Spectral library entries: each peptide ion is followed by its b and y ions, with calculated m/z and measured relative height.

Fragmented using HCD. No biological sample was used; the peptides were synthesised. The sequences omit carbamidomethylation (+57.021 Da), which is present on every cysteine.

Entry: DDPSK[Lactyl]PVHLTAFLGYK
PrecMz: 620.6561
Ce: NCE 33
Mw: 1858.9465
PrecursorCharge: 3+
data:
  147.1128: 34  # y1
  231.0612: 42  # b2
  310.1761: 24  # y2
  328.1139: 2  # b3
  367.1976: 98  # y3
  480.2816: 22  # y4
  525.2925: 58  # y9 2+
  574.8268: 7  # y10 2+
  623.3531: 91  # y11 2+
  627.3501: 19  # y5
  698.3872: 34  # y6
  723.4112: 54  # y12 2+
  766.9272: 63  # y13 2+
  799.4349: 100  # y7
  815.4536: 60  # y14 2+
  912.5189: 75  # y8
  1049.5779: 44  # y9
  1148.6462: 12  # y10
  1245.6990: 86  # y11
  1445.8151: 2  # y12
  1532.8472: 2  # y13

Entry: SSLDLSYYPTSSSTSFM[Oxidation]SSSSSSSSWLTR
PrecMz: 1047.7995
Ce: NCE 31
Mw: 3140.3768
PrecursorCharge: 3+
data:
  175.0713: 11  # b2
  175.1190: 24  # y1
  276.1666: 51  # y2
  288.1554: 6  # b3
  389.2507: 34  # y3
  403.1823: 28  # b4
  462.2327: 1  # y8 2+
  516.2664: 24  # b5
  549.2647: 6  # y10 2+
  575.3300: 23  # y4
  603.2985: 10  # b6
  662.3621: 26  # y5
  709.8145: 1  # y13 2+
  749.3940: 18  # y6
  766.3618: 13  # b7
  836.4261: 31  # y7
  920.9045: 1  # y17 2+
  923.4581: 36  # y8
  929.4251: 21  # b8
  1007.9366: 3  # y19 2+
  1010.4902: 49  # y9
  1058.4604: 2  # y20 2+
  1097.5222: 31  # y10
  1106.9868: 100  # y21 2+
  1127.5255: 4  # b10
  1184.5542: 47  # y11
  1188.5184: 17  # y22 2+
  1271.5862: 43  # y12
  1301.5896: 1  # b12
  1313.5662: 1  # y24 2+
  1388.6216: 1  # b13
  1418.6216: 19  # y13
  1565.6901: 9  # y14
  1652.7220: 7  # y15
  1753.7698: 1  # y16
  1840.8018: 1  # y17
  1927.8339: 2  # y18

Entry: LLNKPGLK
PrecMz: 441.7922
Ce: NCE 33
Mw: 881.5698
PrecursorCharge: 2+
data:
  147.1128: 8  # y1
  227.1754: 12  # b2
  260.1969: 2  # y2
  317.2183: 3  # y3
  328.7081: 5  # y6 2+
  385.2502: 19  # y7 2+
  414.2711: 100  # y4
  542.3661: 12  # y5
  656.4090: 66  # y6
  769.4930: 44  # y7

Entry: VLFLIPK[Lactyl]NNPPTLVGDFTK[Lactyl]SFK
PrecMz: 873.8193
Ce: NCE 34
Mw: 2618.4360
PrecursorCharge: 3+
data:
  147.1128: 17  # y1
  213.1598: 66  # b2
  294.1812: 16  # y2
  360.2282: 100  # b3
  381.2133: 23  # y3
  472.7398: 8  # y7 2+
  473.3122: 55  # b4
  581.3293: 16  # y4
  586.3963: 8  # b5
  682.3770: 14  # y5
  706.3770: 11  # y12 2+
  754.9034: 41  # y13 2+
  829.4454: 22  # y6
  1001.4938: 68  # y8
  1017.5308: 13  # y17 2+
  1100.5623: 42  # y9
  1213.6464: 15  # y10
  1411.7467: 29  # y12
  1508.7996: 51  # y13

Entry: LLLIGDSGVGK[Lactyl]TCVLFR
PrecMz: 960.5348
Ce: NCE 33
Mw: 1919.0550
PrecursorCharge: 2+
data:
  175.1190: 14  # y1
  227.1754: 100  # b2
  322.1874: 9  # y2
  340.2595: 40  # b3
  435.2714: 12  # y3
  453.3435: 2  # b4
  534.3398: 3  # y4
  625.3920: 1  # b6
  705.8559: 1  # y12 2+
  769.4454: 1  # b8
  868.5139: 1  # b9
  1052.5558: 10  # y8
  1208.6456: 13  # y10
  1467.7261: 20  # y13

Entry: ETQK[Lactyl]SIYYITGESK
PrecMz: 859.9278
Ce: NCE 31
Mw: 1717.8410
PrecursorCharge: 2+
data:
  147.1128: 25  # y1
  231.0975: 5  # b2
  234.1448: 50  # y2
  359.1561: 21  # b3
  363.1874: 2  # y3
  420.2089: 47  # y4
  521.2566: 56  # y5
  559.2722: 8  # b4
  634.3406: 40  # y6
  646.3043: 3  # b5
  680.8534: 3  # y11 2+
  744.8827: 2  # y12 2+
  759.3883: 9  # b6
  795.4065: 9  # y13 2+
  797.4039: 53  # y7
  922.4517: 1  # b7
  960.4673: 100  # y8
  1073.5514: 38  # y9
  1160.5834: 80  # y10
  1299.6467: 5  # b10
  1360.6995: 19  # y11
  1488.7581: 1  # y12

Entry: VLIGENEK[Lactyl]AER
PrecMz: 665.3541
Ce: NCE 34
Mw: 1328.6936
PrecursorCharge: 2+
data:
  175.1190: 10  # y1
  213.1598: 39  # b2
  304.1616: 3  # y2
  326.2438: 2  # b3
  375.1987: 8  # y3
  409.7038: 1  # y6 2+
  502.7358: 2  # y8 2+
  559.2778: 5  # y9 2+
  575.3148: 10  # y4
  704.3574: 7  # y5
  818.4003: 20  # y6
  947.4429: 10  # y7
  1004.4644: 100  # y8
  1117.5483: 59  # y9
  1230.6324: 4  # y10

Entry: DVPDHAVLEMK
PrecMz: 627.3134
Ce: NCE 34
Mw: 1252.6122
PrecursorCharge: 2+
data:
  147.1128: 29  # y1
  215.1026: 10  # b2
  278.1533: 54  # y2
  312.1554: 2  # b3
  407.1959: 6  # y3
  414.2258: 46  # y7 2+
  471.7393: 13  # y8 2+
  520.2657: 100  # y9 2+
  554.2606: 4  # b10 2+
  564.2413: 6  # b5
  569.7999: 5  # y10 2+
  619.3484: 18  # y5
  635.2784: 8  # b6
  690.3855: 32  # y6
  734.3468: 9  # b7
  827.4444: 28  # y7
  847.4308: 6  # b8
  942.4713: 19  # y8
  976.4734: 9  # b9
  1039.5240: 47  # y9

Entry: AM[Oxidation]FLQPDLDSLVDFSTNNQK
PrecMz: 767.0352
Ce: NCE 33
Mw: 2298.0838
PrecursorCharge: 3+
data:
  147.1128: 100  # y1
  219.0798: 54  # b2
  275.1714: 22  # y2
  366.1482: 90  # b3
  389.2143: 38  # y3
  479.2323: 32  # b4
  604.3049: 56  # y5
  607.2908: 67  # b5
  691.3369: 72  # y6
  838.4053: 40  # y7
  953.4323: 89  # y8

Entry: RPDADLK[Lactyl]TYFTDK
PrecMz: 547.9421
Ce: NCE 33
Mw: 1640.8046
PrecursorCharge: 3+
data:
  147.1128: 19  # y1
  254.1611: 9  # b2
  262.1397: 20  # y2
  278.1297: 2  # b5 2+
  363.1874: 39  # y3
  369.1881: 18  # b3
  434.7298: 5  # b7 2+
  440.2252: 9  # b4
  485.2536: 6  # b8 2+
  487.7451: 5  # y7 2+
  510.2558: 52  # y4
  544.2871: 11  # y8 2+
  555.2521: 100  # b5
  668.3362: 43  # b6
  673.3192: 34  # y5
  774.3668: 81  # y6
  868.4523: 15  # b7
  969.5000: 5  # b8
  974.4829: 13  # y7
  1132.5634: 2  # b9

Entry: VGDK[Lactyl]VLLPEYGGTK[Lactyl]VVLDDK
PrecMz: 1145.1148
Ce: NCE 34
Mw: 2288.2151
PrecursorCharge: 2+
data:
  147.1128: 33  # y1
  157.0972: 9  # b2
  262.1397: 26  # y2
  272.1241: 14  # b3
  472.2402: 87  # b4
  571.3086: 40  # b5
  589.3192: 28  # y5
  684.3926: 30  # b6
  688.3876: 15  # y6
  888.5037: 13  # y7
  1266.6576: 17  # y11
  1492.7529: 100  # y13

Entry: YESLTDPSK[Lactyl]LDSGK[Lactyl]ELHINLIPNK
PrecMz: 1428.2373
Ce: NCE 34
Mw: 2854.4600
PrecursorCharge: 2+
data:
  147.1128: 11  # y1
  261.1557: 21  # y2
  293.1132: 26  # b2
  358.2085: 100  # y3
  380.1452: 22  # b3
  471.2926: 9  # y4
  698.4196: 8  # y6
  948.5625: 7  # y8
  1534.8588: 8  # y13